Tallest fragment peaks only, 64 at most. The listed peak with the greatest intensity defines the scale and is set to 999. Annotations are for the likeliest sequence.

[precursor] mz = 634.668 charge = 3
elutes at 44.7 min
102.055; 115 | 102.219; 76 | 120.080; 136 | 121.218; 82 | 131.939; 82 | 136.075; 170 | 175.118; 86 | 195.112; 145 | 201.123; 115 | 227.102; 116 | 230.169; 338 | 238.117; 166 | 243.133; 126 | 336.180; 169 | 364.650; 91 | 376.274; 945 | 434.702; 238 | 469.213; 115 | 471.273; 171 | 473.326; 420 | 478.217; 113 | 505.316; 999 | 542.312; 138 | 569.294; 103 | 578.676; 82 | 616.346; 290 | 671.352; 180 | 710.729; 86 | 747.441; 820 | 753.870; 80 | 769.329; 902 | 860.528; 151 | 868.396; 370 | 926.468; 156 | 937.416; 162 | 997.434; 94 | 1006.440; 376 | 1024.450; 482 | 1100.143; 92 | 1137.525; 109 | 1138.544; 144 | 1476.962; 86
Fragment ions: 376.27 = y1 | 505.32 = y2 | 747.44 = y4 | 860.53 = y5 | 769.33 = b5 | 868.40 = b6 | 616.35 = y3-H2O | 471.27 = b3-H3PO4 | 542.31 = b4-H3PO4 | 671.35 = b5-H3PO4 | 937.42 = b7-H2O | 1024.45 = b8-H2O | 1137.53 = b9-H2O | 201.12 = int(SI) | 243.13 = int(LE) | 102.06 = Imm-E | 230.17 = cleaved tag
Peptide call: [TMT6plex]-TGT[Phospho]AEVSSILEEK[TMT6plex] [low, 60%]; or [TMT6plex]-T[Phospho]GTAEVSSILEEK[TMT6plex] [low, 40%]
The doubt is over which residue is modified.

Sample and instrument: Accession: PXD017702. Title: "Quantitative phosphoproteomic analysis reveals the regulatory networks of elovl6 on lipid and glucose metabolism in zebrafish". Species sampled: Danio rerio. The sample: material: liver; extract: IMAC phosphopeptide enrichment; tmt mix: wild type and elovl6 knockout livers. Digestion was done with trypsin. Precursors were fragmented using HCD; instrument: Q Exactive Plus.